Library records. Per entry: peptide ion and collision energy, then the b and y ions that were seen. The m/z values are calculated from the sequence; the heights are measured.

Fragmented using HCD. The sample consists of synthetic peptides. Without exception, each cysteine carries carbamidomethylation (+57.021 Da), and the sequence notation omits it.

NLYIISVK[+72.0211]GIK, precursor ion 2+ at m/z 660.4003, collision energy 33
147.1128 [0.09] <y1>
228.1343 [0.54] <b2>
260.1969 [0.02] <y2>
317.2183 [0.22] <y3>
391.1976 [0.85] <b3>
504.2816 [0.10] <b4>
517.3344 [0.36] <y4>
616.4028 [0.15] <y5>
703.4349 [0.61] <y6>
816.5189 [1.00] <y7>
929.6030 [0.78] <y8>
1092.6664 [0.87] <y9>

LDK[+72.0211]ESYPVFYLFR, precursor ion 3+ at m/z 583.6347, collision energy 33
175.1190 [0.11] <y1>
229.1183 [0.03] <b2>
322.1874 [0.10] <y2>
373.2052 [0.01] <y5^2>
429.2344 [0.07] <b3>
435.2714 [0.19] <y3>
471.2658 [0.05] <y7^2>
558.2770 [0.06] <b4>
598.3348 [0.35] <y4>
645.3090 [0.09] <b5>
745.4032 [1.00] <y5>
808.3723 [0.18] <b6>
844.4716 [0.20] <y6>
941.5244 [0.23] <y7>
1004.4935 [0.01] <b8>

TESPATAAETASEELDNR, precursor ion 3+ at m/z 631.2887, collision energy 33
175.1190 [0.44] <y1>
231.0975 [0.60] <b2>
289.1619 [0.86] <y2>
318.1296 [0.13] <b3>
404.1888 [0.29] <y3>
486.2195 [0.03] <b5>
517.2729 [0.32] <y4>
587.2672 [0.06] <b6>
646.3155 [0.61] <y5>
658.3043 [0.19] <b7>
729.3414 [0.15] <b8>
775.3581 [0.40] <y6>
858.3840 [0.10] <b9>
862.3901 [1.00] <y7>
933.4272 [0.41] <y8>
959.4316 [0.04] <b10>
1034.4749 [0.35] <y9>
1163.5175 [0.15] <y10>
1234.5546 [0.10] <y11>
1305.5917 [0.05] <y12>
1406.6394 [0.04] <y13>